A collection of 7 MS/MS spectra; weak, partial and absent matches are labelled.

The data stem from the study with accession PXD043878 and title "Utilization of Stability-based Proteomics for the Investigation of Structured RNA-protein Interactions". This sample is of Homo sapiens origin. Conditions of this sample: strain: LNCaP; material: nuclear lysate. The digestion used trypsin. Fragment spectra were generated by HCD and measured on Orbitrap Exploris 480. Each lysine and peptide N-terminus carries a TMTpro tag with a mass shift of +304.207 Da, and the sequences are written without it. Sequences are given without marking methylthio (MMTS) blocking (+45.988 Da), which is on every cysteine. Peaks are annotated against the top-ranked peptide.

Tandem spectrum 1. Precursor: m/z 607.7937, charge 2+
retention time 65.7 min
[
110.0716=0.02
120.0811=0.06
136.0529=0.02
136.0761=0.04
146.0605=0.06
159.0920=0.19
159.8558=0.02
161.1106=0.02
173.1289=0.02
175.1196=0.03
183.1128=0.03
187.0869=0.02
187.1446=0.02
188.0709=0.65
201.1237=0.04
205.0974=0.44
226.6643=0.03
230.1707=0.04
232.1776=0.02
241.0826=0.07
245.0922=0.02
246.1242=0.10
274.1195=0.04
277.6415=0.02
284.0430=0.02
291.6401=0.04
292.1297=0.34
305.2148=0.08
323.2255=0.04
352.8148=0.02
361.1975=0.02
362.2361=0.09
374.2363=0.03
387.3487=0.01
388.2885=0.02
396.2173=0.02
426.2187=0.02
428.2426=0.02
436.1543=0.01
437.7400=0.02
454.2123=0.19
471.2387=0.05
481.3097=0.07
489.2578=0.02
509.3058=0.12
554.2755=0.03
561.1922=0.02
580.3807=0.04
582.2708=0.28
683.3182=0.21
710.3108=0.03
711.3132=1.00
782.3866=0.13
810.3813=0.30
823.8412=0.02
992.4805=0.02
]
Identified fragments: y1 205.0974, y2 292.1297, b1 454.2123, b2 582.2708, b3 711.3132, b4 810.3813, y1-H2O 187.0869, y2-H2O 274.1195, b6-H2O 992.4805, a1 426.2187, a2 554.2755, a3 683.3182, a4 782.3866, internal IS-CO 173.1289, internal IS-H2O 183.1128, internal IS 201.1237, W immonium 159.0920, whole tag 305.2148
Likeliest peptide: CQEVISW
How sure: confident

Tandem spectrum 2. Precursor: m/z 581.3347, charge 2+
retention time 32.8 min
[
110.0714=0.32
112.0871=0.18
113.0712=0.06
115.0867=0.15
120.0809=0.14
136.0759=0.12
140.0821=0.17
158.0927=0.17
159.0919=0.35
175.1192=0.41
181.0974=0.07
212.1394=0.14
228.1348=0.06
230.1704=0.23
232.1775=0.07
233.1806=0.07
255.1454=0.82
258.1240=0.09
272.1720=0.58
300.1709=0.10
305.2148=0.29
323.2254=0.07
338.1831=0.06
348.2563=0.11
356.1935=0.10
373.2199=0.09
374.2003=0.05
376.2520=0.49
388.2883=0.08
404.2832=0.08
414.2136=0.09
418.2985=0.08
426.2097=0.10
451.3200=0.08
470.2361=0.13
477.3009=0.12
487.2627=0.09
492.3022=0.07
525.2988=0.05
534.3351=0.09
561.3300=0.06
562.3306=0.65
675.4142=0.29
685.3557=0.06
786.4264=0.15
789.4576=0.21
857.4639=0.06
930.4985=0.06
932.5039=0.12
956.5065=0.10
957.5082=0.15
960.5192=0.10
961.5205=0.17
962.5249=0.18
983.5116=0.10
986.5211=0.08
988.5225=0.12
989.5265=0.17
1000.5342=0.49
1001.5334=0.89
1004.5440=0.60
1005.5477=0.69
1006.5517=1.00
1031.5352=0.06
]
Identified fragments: y1 175.1192, y2 272.1720, y3 373.2199, y4 487.2627, y6 786.4264, b1 376.2520, b2 562.3306, b3 675.4142, b4 789.4576, y1-NH3 158.0927, y2-NH3 255.1454, y3-NH3 356.1935, y4-NH3 470.2361, a1 348.2563, a2 534.3351, internal WIN 414.2136, R-NH3 immonium 112.0871, W immonium 159.0919, whole tag 305.2148
Likeliest peptide: AWINTPR
How sure: confident

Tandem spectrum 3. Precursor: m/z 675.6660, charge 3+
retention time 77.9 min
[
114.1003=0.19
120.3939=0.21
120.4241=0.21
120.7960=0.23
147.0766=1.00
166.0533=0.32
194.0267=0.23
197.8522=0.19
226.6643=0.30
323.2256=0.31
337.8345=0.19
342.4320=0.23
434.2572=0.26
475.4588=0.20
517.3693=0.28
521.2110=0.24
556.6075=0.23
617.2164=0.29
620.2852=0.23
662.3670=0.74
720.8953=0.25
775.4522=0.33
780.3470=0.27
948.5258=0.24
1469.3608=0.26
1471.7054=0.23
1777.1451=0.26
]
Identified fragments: y1 147.0766, b1 434.2572, b3 662.3670, b4 775.4522
Likeliest peptide: ELDLSNNCLGDAGILQ
How sure: fairly confident

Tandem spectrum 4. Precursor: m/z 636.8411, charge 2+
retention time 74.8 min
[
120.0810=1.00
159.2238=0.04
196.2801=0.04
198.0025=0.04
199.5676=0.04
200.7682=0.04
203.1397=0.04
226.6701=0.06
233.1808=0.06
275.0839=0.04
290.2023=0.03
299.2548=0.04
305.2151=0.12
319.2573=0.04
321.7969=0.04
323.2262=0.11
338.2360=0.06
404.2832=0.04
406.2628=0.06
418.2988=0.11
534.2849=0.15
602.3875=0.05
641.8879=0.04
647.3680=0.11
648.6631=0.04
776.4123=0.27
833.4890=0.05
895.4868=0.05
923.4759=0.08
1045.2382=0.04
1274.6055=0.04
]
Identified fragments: y2 203.1397, b2 534.2849, b3 647.3680, b4 776.4123, b5 923.4759, a5 895.4868, F immonium 120.0810, whole tag 305.2151
Likeliest peptide: DNLEFFLA
How sure: confident

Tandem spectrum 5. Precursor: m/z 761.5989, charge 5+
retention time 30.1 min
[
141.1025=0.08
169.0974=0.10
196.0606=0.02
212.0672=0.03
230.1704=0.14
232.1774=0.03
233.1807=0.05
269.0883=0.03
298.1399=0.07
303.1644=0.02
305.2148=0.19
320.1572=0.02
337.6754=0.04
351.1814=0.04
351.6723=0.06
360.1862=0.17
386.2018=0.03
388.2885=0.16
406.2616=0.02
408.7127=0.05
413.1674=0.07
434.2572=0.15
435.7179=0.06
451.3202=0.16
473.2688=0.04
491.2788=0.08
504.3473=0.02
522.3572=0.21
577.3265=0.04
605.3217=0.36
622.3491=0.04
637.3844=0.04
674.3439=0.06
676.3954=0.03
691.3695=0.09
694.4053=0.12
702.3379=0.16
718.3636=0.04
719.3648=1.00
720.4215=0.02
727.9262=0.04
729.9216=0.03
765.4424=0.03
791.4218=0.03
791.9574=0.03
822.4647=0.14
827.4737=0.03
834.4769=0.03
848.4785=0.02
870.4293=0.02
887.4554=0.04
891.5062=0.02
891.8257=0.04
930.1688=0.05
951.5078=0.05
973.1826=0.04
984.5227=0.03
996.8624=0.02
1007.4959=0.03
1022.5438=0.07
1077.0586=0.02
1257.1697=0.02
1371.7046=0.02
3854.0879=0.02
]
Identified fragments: y1 451.3202, y2 522.3572, y3 637.3844, y4 694.4053, y5 765.4424, y6 822.4647, y7 951.5078, y8 1022.5438, y9^2 727.9262, y10^2 791.9574, y11^2 827.4737, y12^2 891.5062, y16^3 834.4769, y18^3 891.8257, y19^3 930.1688, y20^3 973.1826, y21^3 996.8624, b1 434.2572, b2 491.2788, b3 605.3217, b4 719.3648, b6 887.4554, y2-H2O 504.3473, y4-H2O 676.3954, b2-H2O 473.2688, b4-NH3 702.3379, b6-NH3 870.4293, a1 406.2616, a3 577.3265, a4 691.3695, internal PA-CO 141.1025, internal PA 169.0974, internal PAE 298.1399, internal PAEN(+0.98) 413.1674, internal DAKT 720.4215, whole tag 305.2148
Likeliest peptide: EGNNPAEN(+0.98)GDAKTDQAQKAEGAGDAK
How sure: leaning
Competing matches: EGNNPAENGDAKTDQAQKAEGAGDAK picked at isotope +1 - doubtful

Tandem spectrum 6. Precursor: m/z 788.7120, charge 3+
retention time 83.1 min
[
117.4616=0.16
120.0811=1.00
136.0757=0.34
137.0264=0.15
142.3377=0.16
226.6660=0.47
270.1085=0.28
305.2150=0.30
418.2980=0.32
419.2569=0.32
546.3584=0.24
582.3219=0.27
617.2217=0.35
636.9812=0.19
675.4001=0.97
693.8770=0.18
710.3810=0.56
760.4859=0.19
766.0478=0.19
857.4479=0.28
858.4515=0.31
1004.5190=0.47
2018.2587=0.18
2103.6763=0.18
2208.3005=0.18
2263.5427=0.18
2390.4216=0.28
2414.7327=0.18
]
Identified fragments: b1 419.2569, b2 582.3219, b3 710.3810, b4 857.4479, b5 1004.5190, internal PDG 270.1085, F immonium 120.0811, Y immonium 136.0757, whole tag 305.2150
Likeliest peptide: NYQFFIGENMNPDGMVAL
How sure: fairly confident

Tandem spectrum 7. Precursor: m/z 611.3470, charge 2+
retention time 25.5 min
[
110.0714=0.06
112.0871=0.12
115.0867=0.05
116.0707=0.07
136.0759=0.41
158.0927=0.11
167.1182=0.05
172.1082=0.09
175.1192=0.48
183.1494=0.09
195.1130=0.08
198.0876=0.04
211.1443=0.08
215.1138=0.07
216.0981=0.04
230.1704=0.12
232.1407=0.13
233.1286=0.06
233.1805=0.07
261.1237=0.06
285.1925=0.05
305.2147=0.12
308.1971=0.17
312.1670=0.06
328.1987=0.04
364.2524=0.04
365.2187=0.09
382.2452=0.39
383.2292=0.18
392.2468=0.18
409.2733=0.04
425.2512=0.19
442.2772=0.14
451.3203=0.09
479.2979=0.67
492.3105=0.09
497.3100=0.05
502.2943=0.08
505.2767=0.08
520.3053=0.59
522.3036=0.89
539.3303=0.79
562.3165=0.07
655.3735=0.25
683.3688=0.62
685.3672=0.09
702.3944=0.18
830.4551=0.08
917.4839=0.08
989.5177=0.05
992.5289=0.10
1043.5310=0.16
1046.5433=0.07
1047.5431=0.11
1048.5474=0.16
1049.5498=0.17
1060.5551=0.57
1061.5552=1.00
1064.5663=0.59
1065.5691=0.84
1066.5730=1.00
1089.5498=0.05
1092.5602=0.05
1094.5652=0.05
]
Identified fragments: y1 175.1192, y2 232.1407, y4 442.2772, y5 539.3303, y6 702.3944, y7 830.4551, b1 392.2468, b2 520.3053, b3 683.3688, y1-NH3 158.0927, y2-NH3 215.1138, y3-NH3 328.1987, y4-NH3 425.2512, y5-NH3 522.3036, y6-NH3 685.3672, b2-H2O 502.2943, a1 364.2524, a2 492.3105, a3 655.3735, internal PPL 308.1971, internal PPLG 365.2187, R-NH3 immonium 112.0871, Y immonium 136.0759, whole tag 305.2147
Likeliest peptide: SQYPPLGR
How sure: confident